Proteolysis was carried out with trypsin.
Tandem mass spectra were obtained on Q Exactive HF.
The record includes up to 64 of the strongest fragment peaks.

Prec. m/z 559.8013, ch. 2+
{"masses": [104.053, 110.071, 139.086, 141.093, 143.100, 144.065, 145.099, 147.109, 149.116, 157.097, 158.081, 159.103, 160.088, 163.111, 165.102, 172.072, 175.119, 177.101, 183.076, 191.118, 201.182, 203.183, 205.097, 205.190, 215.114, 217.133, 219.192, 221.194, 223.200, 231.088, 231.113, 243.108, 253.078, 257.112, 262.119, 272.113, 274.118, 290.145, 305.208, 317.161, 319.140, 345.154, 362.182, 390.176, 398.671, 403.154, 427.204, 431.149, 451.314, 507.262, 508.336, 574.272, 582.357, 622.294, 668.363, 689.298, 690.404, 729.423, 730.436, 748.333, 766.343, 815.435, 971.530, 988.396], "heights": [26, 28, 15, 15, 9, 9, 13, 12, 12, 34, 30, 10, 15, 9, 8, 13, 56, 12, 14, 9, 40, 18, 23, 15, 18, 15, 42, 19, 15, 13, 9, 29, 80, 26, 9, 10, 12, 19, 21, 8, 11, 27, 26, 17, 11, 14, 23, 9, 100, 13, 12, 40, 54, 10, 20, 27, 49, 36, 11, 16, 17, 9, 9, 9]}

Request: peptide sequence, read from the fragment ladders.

For precursor m/z 559.8013 and charge 2+: neutral mass 1117.588 Da.

y fragments, read from the C-terminus, starting with one water and one proton (19.018):
y1 451.314: +432.296 = K(+304.21)
y2 582.357: +131.043 = M
y3 729.423: +147.066 = F
y? 971.530: +242.107 = a gap that fits E + L/I, or N + Q (order open)
Remainder from the last y ion to MH+: 147.07 = F

b ions, from the N-terminus, starting at a proton (1.007):
b2 205.097: +204.090 = a gap that fits F + G (order open)
b3 262.119: +57.022 = G
b4 319.140: +57.021 = G
b5 390.176: +71.036 = A
From the last b ion up to MH+ less water: 710.41 = a gap, left open

Joining the ladders at b 205.097 and y 971.530: 57.02 = G

Answer: the peptide is FGGGAFMK[+304.2054], with calculated mass 1117.590 Da.

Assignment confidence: 99%
Fragment matches:
104.053 → imm(M)
172.072 → int. GGG
177.101 → a2
205.097 → b2
243.108 → int. GGGA
262.119 → b3
319.140 → b4
362.182 → a5
390.176 → b5
451.314 → y1
582.357 → y2
729.423 → y3
971.530 → y7